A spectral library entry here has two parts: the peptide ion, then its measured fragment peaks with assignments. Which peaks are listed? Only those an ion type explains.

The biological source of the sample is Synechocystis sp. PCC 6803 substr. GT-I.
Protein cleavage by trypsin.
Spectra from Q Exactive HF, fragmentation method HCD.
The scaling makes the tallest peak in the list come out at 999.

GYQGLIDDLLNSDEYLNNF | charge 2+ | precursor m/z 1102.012
```
193.097|705 [a2]
221.092|276 [b2]
263.103|448 [y2-NH3]
280.129|999 [y2]
299.171|765 [int QGL]
332.108|345 [int SDE]
349.150|292 [b3]
377.145|715 [y3-NH3]
391.197|299 [int YLN]
394.172|725 [y3]
406.172|832 [b4]
446.152|250 [int NSDE]
491.261|309 [a5]
519.256|939 [b5]
632.341|308 [b6]
957.460|289 [b9-H2O]
975.479|864 [b9]
1088.561|279 [b10]
1515.689|266 [b14-H2O]
```
Conf.: very high

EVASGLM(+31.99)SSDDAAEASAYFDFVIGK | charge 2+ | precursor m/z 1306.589
```
186.124|86 [y2-H2O]
201.124|211 [a2]
204.135|849 [y2]
229.118|202 [b2]
258.145|83 [int VAS]
282.145|170 [b3-H2O]
300.155|154 [b3]
317.218|981 [y3]
334.143|153 [int GLM(+31.99)]
362.171|86 [int DFV]
369.177|108 [b4-H2O]
416.287|467 [y4]
421.176|309 [int SGLM(+31.99)]
426.198|293 [b5-H2O]
444.209|109 [b5]
529.299|138 [a6]
539.283|268 [b6-H2O]
557.294|159 [b6]
563.355|557 [y5]
678.382|482 [y6]
702.313|251 [b7-H2O]
720.324|193 [b7]
789.344|98 [b8-H2O]
825.451|659 [y7]
988.515|632 [y8]
1059.552|462 [y9]
1124.434|96 [b11]
1146.583|851 [y10]
1177.470|138 [b12-H2O]
1195.479|124 [b12]
1217.621|999 [y11]
1248.510|102 [b13-H2O]
1266.520|124 [b13]
1328.657|91 [y12-H2O]
1346.664|871 [y12]
1395.556|103 [b14]
1417.702|834 [y13]
1488.739|458 [y14]
1603.766|299 [y15]
1718.792|353 [y16]
1805.824|372 [y17]
1892.861|565 [y18]
2055.891|403 [y19]
2225.998|156 [y21]
```
Conf.: high